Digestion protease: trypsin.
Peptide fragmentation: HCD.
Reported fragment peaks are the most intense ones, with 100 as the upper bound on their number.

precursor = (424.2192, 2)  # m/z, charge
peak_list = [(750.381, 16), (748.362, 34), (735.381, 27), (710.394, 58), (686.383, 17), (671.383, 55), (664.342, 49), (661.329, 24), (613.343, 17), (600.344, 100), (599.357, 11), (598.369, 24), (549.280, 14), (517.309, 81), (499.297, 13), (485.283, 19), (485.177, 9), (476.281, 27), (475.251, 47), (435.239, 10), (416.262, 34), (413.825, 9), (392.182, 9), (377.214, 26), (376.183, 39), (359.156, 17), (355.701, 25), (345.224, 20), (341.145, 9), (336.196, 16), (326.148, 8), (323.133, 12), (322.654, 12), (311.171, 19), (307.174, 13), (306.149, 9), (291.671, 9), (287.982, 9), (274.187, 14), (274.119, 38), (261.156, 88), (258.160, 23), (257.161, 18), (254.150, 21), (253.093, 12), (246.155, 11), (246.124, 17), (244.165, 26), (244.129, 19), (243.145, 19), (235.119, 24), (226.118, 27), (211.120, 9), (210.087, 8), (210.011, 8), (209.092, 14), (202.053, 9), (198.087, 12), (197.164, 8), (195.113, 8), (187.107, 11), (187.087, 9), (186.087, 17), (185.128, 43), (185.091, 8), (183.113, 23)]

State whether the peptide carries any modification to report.
No modification to report.

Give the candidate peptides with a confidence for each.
{"VSWVDNK": "99%"}

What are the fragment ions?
{"187.107": "b2", "243.145": "y2-H2O", "244.129": "y2-NH3", "261.156": "y2", "322.654": "y5-NH3^2", "359.156": "y3-NH3", "376.183": "y3", "475.251": "y4", "661.329": "y5", "748.362": "y6"}
Likely interfering peptide: LAM[Oxidation]TAAVR/2 at m/z 424.74, with b2 185.128, y2 274.187, y3 345.224, y4 416.262, y5 517.309, y6 664.342, y7 735.381